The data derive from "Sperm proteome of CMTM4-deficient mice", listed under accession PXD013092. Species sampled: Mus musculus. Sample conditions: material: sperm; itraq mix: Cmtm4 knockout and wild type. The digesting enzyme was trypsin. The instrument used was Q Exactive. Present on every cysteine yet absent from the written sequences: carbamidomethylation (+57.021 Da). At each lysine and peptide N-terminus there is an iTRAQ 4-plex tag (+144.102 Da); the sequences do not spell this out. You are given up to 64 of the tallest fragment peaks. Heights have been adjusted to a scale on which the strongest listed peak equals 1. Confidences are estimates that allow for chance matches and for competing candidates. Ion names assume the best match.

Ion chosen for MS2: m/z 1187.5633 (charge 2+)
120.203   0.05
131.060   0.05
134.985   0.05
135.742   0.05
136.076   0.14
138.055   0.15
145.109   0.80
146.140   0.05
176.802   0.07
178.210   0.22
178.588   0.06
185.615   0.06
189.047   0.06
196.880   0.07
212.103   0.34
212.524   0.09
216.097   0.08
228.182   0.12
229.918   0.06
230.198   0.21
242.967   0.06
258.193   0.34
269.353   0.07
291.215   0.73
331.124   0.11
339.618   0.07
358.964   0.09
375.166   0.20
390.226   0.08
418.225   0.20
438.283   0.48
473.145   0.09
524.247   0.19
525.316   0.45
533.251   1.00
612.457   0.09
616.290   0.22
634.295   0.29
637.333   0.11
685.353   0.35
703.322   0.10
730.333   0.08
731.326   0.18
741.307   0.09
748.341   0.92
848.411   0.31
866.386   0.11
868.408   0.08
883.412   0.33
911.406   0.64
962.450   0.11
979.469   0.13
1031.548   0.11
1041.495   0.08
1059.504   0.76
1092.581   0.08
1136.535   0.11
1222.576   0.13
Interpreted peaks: 291.215: y1 | 438.283: y2 | 525.316: y3 | 685.353: y4 | 848.411: y5 | 962.450: y6 | 1059.504: y7 | 1222.576: y8 | 258.193: b1 | 418.225: b2 | 533.251: b3 | 634.295: b4 | 748.341: b5 | 911.406: b6 | 1041.495: y7-H2O | 616.290: b4-H2O | 730.333: b5-H2O | 230.198: a1 | 390.226: a2 | 883.412: a6 | 212.103: internal PN | 216.097: internal TN | 331.124: internal DTN | 375.166: internal YPN | 136.076: immonium Y | 145.109: tag ion
Peptide matches:
1) ICDTNYIQYPNYCSFK - 0.99
Modifications: only the fixed ones
Formula: C101[13C]6H156N24[15N]2O31S2
Monoisotopic mass: 2373.1013 Da
Mass error: +4.5 ppm
Matched intensity: 76%
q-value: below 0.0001
Protein: Acrosin-binding protein (Acrbp, Q3V140)
Position in protein: 473-488